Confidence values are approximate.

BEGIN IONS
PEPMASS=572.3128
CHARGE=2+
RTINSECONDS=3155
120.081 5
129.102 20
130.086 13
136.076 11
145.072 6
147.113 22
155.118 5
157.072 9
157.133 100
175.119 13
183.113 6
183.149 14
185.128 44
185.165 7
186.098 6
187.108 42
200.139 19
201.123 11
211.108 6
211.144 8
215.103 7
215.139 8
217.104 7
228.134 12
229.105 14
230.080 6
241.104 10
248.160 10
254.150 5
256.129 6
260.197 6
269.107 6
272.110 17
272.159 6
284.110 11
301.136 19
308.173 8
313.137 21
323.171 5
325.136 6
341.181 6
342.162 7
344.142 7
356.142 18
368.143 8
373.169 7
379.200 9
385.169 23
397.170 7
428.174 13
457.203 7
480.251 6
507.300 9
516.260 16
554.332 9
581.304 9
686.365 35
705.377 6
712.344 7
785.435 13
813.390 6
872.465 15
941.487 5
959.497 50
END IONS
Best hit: ALSSVGLHMTK (confidence 0.99)
Mass error: -0.6 ppm
Matched intensity: 53%
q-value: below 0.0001
From protein: Spliceosome associated factor 3, U4/U6 recycling protein (SART3, Q15020)
Position in protein: 213-223
Neutral mass: 1142.611 Da
Order not fixed by the main ion series: A1-L2, G6-L7
Fragment assignments: 129.10: y1-18, 130.09: y1-17, 147.11: y1, 157.13: a2, 183.11: int. LS-18, 185.13: b2, 187.11: int. SV, 201.12: int. LS, 248.16: y2, 254.15: b3-18, 269.11: int. HM, 272.16: b3, 308.17: int. GLH, 341.18: b4-18, 379.20: y3, 480.25: y9(2+), 516.26: y4, 686.37: y6, 785.44: y7, 872.47: y8, 941.49: y9-18, 959.50: y9

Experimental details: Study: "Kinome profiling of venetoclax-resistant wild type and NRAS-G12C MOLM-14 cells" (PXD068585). Species: Homo sapiens. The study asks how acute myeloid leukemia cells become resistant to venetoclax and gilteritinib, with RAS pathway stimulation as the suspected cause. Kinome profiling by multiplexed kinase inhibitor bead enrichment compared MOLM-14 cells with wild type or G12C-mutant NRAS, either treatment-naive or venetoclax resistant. Recorded for this sample: strain: MOLM-14; material: cells; genotype: NRAS G12C; extract: multiplexed kinase inhibitor bead enrichment. The protein sample was treated with trypsin for digestion. Spectra from Q Exactive HF, fragmentation method HCD.